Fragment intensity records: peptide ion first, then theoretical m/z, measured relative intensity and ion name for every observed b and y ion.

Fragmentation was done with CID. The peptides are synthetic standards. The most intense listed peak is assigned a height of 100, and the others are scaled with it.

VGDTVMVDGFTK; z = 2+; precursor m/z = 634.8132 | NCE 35
248.16 | 3 "y2"
272.12 | 7 "b3"
373.17 | 13 "b4"
395.23 | 2 "y3"
452.25 | 11 "y4"
472.24 | 30 "b5"
556.77 | 4 "y10++"
567.28 | 23 "y5"
585.28 | 8 "y11++"
603.28 | 14 "b6"
666.35 | 32 "y6"
702.35 | 8 "b7"
797.39 | 100 "y7"
817.38 | 6 "b8"
874.40 | 1 "b9"
896.45 | 22 "y8"
997.50 | 9 "y9"
1021.47 | 5 "b10"
1112.53 | 5 "y10"
1122.51 | 5 "b11"
1169.55 | 4 "y11"

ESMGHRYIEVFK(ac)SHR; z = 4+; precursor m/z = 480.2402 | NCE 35
156.59 | 1 "y2++"
175.12 | 9 "y1"
200.11 | 6 "y3++"
217.08 | 1 "b2"
233.44 | 2 "b6+++"
285.16 | 9 "y4++"
312.18 | 18 "y2"
349.66 | 2 "b6++"
353.20 | 1 "y8+++"
358.70 | 19 "y5++"
399.21 | 81 "y3"
401.53 | 4 "b10+++"
405.14 | 3 "b4"
407.55 | 2 "y9+++"
408.23 | 27 "y6++"
431.19 | 2 "b7++"
450.55 | 2 "b11+++"
459.59 | 48 "y10+++"
472.75 | 11 "y7++"
487.73 | 1 "b8++"
505.27 | 31 "y11+++"
507.25 | 1 "b12+++"
524.28 | 60 "y12+++"
529.29 | 16 "y8++"
542.20 | 2 "b5"
552.25 | 10 "b9++"
567.96 | 25 "y13+++"
569.32 | 26 "y4"
581.95 | 9 "b14+++"
596.97 | 19 "y14+++"
601.78 | 4 "b10++"
610.82 | 8 "y9++"
675.32 | 100 "b11++"
688.88 | 3 "y10++"
716.38 | 8 "y5"
757.40 | 1 "y11++"
760.37 | 1 "b12++"
785.92 | 2 "y12++"
815.45 | 3 "y6"
1349.63 | 1 "b11"

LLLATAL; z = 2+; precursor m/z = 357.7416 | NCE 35
132.10 | 2 "y1"
203.14 | 5 "y2"
227.18 | 55 "b2"
340.26 | 22 "b3"
375.22 | 10 "y4"
488.31 | 100 "y5"
583.38 | 1 "b6"
601.39 | 14 "y6"

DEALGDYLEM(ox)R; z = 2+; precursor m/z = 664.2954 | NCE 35
245.08 | 20 "b2"
316.11 | 42 "b3"
322.15 | 3 "y2"
429.20 | 22 "b4"
450.20 | 1 "y7++"
451.20 | 16 "y3"
486.22 | 6 "b5"
506.74 | 7 "y8++"
542.26 | 32 "y9++"
564.28 | 21 "y4"
601.25 | 17 "b6"
606.78 | 4 "y10++"
727.34 | 15 "y5"
764.31 | 12 "b7"
842.37 | 25 "y6"
877.39 | 14 "b8"
899.39 | 100 "y7"
1006.44 | 5 "b9"
1012.48 | 23 "y8"
1083.51 | 8 "y9"
1153.47 | 3 "b10"
1212.56 | 1 "y10"

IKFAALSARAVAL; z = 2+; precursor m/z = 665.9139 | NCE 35
203.14 | 1 "y2"
242.19 | 5 "b2"
389.25 | 4 "b3"
460.29 | 3 "b4"
479.80 | 2 "b9++"
515.31 | 12 "b10++"
529.35 | 7 "y5"
531.33 | 10 "b5"
564.85 | 100 "b11++"
600.38 | 95 "y6"
609.37 | 12 "y12++"
644.41 | 17 "b6"
687.41 | 24 "y7"
731.45 | 6 "b7"
800.50 | 19 "y8"
802.48 | 4 "b8"
871.54 | 15 "y9"
942.57 | 13 "y10"
958.58 | 6 "b9"
1029.62 | 5 "b10"
1089.64 | 37 "y11"
1128.69 | 8 "b11"

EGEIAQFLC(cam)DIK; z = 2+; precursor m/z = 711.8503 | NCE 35
260.20 | 8 "y2"
316.11 | 15 "b3"
375.22 | 14 "y3"
429.20 | 7 "b4"
497.75 | 2 "y8++"
500.24 | 12 "b5"
535.25 | 69 "y4"
554.30 | 7 "y9++"
618.82 | 3 "y10++"
628.29 | 13 "b6"
647.33 | 2 "y11++"
648.34 | 53 "y5"
775.36 | 10 "b7"
795.41 | 100 "y6"
888.45 | 21 "b8"
923.47 | 84 "y7"
994.50 | 100 "y8"
1048.48 | 8 "b9"
1107.59 | 21 "y9"
1163.50 | 12 "b10"
1276.59 | 26 "b11"